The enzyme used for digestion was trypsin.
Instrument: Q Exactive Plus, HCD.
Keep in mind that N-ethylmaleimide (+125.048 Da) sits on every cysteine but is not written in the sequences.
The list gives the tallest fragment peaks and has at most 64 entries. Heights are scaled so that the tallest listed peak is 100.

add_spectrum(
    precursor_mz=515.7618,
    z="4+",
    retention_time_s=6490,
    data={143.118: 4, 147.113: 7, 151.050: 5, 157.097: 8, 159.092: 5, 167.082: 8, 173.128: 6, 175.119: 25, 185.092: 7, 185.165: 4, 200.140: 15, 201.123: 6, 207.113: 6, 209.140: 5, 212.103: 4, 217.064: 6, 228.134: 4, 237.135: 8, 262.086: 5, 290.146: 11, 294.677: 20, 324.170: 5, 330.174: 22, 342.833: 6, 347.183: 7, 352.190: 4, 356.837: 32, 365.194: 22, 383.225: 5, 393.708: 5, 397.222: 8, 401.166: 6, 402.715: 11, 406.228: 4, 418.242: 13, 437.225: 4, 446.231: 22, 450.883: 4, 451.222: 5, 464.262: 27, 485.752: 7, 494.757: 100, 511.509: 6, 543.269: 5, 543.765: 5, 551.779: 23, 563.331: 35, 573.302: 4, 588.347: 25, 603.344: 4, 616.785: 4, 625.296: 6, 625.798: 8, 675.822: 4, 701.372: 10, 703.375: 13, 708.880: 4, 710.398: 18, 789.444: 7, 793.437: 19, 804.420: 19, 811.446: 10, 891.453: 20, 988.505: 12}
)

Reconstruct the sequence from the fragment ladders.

A neutral mass of 2059.018 Da follows from the precursor at m/z 515.7618 with charge 4+.

y ladder, read from the C-terminal end, beginning with water plus a proton (19.018):
y1 175.119: +156.101 = R
y2 290.146: +115.027 = D
y3 418.242: +128.096 = K
y5 588.347: +170.105 = a gap consistent with A + V, or G + L/I
y6 703.375: +115.028 = D
y7 804.420: +101.045 = T
y8 891.453: +87.033 = S
y9 988.505: +97.052 = P
From the end of the y ladder to the whole peptide (MH+): 1071.52 = a gap, not read here

b series read N-terminus first; origin at a proton (1.007):
b2 228.134: +227.127 = a gap consistent with A + R, or L/I + N, or Q + V
b3 365.194: +137.060 = H
b4 464.262: +99.068 = V
b5 563.331: +99.069 = V
b6 710.398: +147.067 = F
b7 811.446: +101.048 = T

b 811.446 plus y 988.505 differs from the neutral mass plus two protons by 261.08 = a gap consistent with M(+15.99) + N

Sequence with mass gaps: {227.127}HVVFT{261.08}PSTD{170.105}KDR.

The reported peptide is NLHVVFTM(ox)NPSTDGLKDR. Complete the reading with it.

227.127 = NL (calculated 227.127)
261.08 = M(ox)N (calculated 261.078)
170.105 = GL (calculated 170.106)
Calculated mass 2059.016 Da; observed 2059.018 Da.

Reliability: 99%
Peak annotations: y1 = 175.119, y2 = 290.146, y3 = 418.242, y5 = 588.347, y5²⁺ = 294.677, y6 = 703.375, y6²⁺ = 352.190, y7 = 804.420, y7²⁺ = 402.715, y8 = 891.453, y8²⁺ = 446.231, y9 = 988.505, y9²⁺ = 494.757, y9³⁺ = 330.174, y10²⁺ = 551.779, y11²⁺ = 625.296, y12²⁺ = 675.822, y12³⁺ = 450.883, b2 = 228.134, b3 = 365.194, b4 = 464.262, b5 = 563.331, b6 = 710.398, b7 = 811.446, b7²⁺ = 406.228, y7-H2O²⁺ = 393.708, y8-H2O²⁺ = 437.225, y9-H2O²⁺ = 485.752, y10-NH3²⁺ = 543.269, y11-NH3²⁺ = 616.785, b3-H2O = 347.183, b7-H2O = 793.437, b7-H2O²⁺ = 397.222, a2 = 200.140, precursor-NH3⁴⁺ = 511.509, int. PS-CO = 157.097, int. PS-H2O = 167.082, int. PS = 185.092, int. HV-CO = 209.140, int. NP = 212.103, int. HV = 237.135, int. M(ox)N = 262.086, int. PSTD = 401.166, y12³⁺ M+1 = 451.222, y11²⁺ M+1 = 625.798